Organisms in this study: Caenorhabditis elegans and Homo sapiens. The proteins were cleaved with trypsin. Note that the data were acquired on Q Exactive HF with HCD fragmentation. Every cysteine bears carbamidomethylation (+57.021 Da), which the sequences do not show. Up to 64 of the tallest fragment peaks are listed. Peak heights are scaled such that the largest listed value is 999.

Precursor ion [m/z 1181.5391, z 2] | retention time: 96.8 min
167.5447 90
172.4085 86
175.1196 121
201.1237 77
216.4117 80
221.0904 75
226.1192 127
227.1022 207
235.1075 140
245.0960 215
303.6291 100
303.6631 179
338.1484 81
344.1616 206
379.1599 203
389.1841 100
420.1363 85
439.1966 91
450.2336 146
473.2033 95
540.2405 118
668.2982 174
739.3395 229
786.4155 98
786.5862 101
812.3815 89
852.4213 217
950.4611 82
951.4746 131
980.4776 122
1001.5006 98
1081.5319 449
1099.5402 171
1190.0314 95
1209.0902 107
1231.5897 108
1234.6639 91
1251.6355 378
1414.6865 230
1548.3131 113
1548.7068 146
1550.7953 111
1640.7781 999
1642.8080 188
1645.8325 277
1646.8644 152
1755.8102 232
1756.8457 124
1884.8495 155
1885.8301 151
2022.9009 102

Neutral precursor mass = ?
2361.064 Da, calculated as (m/z − 1.00728) × 2.

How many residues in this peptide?
21 residues in total.

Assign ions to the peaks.
1640.7781 (y14), 1081.5319 (y9), 1251.6355 (y11), 1755.8102 (y15), 1414.6865 (y12), 739.3395 (y6), 852.4213 (y7), 227.1022 (int. PE), 379.1599 (b4), 668.2982 (y5), 1884.8495 (y16), 235.1075 (int. YA), 980.4776 (y8), 175.1196 (y1), 540.2405 (y4), 439.1966 (y3), 812.3815 (y14-NH3 2+), 338.1484 (y2), 201.1237 (int. VT), 221.0904 (int. YG)

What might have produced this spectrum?
ASYGVEDPEYAVTQLAQTTM[Dioxidation]R (probable)